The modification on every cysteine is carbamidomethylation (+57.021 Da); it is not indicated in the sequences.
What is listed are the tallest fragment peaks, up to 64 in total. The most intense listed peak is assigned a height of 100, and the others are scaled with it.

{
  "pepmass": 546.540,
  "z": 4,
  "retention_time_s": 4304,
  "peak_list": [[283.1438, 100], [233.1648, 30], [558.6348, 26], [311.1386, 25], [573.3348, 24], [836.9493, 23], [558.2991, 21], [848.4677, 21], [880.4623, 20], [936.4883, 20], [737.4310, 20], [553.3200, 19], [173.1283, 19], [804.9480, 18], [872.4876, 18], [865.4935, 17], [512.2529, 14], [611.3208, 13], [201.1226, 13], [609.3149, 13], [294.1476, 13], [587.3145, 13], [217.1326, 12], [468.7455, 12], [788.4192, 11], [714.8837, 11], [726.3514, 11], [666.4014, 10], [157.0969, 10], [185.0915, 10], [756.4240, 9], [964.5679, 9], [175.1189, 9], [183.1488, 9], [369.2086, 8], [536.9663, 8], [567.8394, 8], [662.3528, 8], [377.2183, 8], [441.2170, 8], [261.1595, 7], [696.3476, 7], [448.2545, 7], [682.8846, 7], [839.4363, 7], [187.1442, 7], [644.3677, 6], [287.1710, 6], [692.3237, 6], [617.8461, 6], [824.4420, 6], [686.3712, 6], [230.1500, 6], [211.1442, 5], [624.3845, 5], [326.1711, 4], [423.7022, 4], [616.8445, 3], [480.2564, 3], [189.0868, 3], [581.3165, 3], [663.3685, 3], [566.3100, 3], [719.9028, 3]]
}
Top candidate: YFISPFGHGLKPLDVAFM[+15.9949]K
Match probability: 0.99
Modified residues: oxidation on M18; Molecular formula: C106H155N23O25S; Bond coverage: 14 of 18; Source protein: Septin-2 (Septin2, P42208); Position in protein: 151-169; Species: Mus musculus; Termini: one end was not made by the enzyme; Order taken from the database: Y1-F2, G9-K11, M18-K19
Peaks accounted for: 157.0969 int(SP-CO); 173.1283 int(IS-CO); 183.1488 int(PL-CO); 185.0915 int(SP); 201.1226 int(IS); 211.1442 int(PL); 230.1500 y2-CH4SO; 233.1648 int(FI-CO); 261.1595 int(FI); 283.1438 a2; 294.1476 y2; 311.1386 b2; 326.1711 int(PLD); 377.2183 y3-CH4SO; 441.2170 y3; 448.2545 y4-CH4SO; 468.7455 y8 2+; 512.2529 y4; 558.2991 y15 3+; 558.6348 y15 3+ 13C; 587.3145 y16 3+; 609.3149 int(PFGHGL); 611.3208 y5; 617.8461 y11 2+; 662.3528 y6-CH4SO; 682.8846 y13-CH4SO 2+; 686.3712 y12 2+; 714.8837 y13 2+; 726.3514 y6; 756.4240 y14-CH4SO 2+; 788.4192 y14 2+; 804.9480 y15-CH4SO 2+; 836.9493 y15 2+; 839.4363 y7; 848.4677 y16-CH4SO 2+; 872.4876 y8-CH4SO; 880.4623 y16 2+; 936.4883 y8

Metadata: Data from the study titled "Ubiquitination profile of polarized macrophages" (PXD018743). The sample was obtained from Mus musculus. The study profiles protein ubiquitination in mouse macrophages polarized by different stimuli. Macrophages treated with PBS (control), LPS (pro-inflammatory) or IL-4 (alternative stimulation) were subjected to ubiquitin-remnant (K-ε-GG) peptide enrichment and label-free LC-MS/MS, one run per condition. Conditions of this sample: material: macrophages; treatment: interleukin-4; extract: K-ε-GG ubiquitin remnant peptide enrichment. Proteins were subjected to digestion with trypsin. Measured on Q Exactive (HCD).